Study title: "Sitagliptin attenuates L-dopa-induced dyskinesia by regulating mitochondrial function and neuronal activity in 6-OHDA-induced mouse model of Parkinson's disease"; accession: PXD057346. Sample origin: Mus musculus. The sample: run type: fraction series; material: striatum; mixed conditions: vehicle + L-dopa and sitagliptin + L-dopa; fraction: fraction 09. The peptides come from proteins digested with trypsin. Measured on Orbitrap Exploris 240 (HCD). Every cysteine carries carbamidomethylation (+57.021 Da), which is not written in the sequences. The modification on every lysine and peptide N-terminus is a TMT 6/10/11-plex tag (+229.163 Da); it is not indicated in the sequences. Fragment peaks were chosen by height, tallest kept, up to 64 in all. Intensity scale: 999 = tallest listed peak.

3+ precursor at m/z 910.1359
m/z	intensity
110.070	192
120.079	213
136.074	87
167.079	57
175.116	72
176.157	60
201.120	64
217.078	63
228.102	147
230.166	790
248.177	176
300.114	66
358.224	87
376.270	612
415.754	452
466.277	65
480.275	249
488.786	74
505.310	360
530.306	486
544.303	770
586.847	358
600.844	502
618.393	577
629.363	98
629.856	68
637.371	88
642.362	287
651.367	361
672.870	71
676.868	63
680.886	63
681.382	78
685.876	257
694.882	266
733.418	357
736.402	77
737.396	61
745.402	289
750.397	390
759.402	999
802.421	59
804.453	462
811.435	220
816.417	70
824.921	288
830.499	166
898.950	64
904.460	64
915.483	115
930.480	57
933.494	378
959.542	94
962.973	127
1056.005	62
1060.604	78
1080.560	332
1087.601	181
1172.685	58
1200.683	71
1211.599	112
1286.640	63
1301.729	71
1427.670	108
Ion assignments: 120.079 [immonium F], 217.078 [internal-SE], 230.166 [cleaved tag], 358.224 [b1], 376.270 [y1], 415.754 [b3^2+], 480.275 [b4^2+], 505.310 [y2], 544.303 [b5^2+], 600.844 [b6^2+], 618.393 [y3], 642.362 [b7-H2O^2+], 651.367 [b7^2+], 685.876 [b8-H2O^2+], 694.882 [b8^2+], 733.418 [y4], 750.397 [b9-H2O^2+], 759.402 [b9^2+], 804.453 [y5], 824.921 [b10^2+], 830.499 [b3], 904.460 [p-NH3^3+], 915.483 [y6-H2O], 933.494 [y6], 959.542 [b4], 962.973 [b12^2+], 1056.005 [b14^2+], 1080.560 [y7], 1087.601 [b5], 1172.685 [a6], 1200.683 [b6], 1211.599 [y8], 1301.729 [b7], 1427.670 [y10]
Best hit: QKDEQLTSEMFEADLEK
Estimated probability: 99%
Calculated mass: 2727.4245 Da
Explained intensity: 75%
Bond coverage: 15 of 16
Order not fixed by the main ion series: K2-D3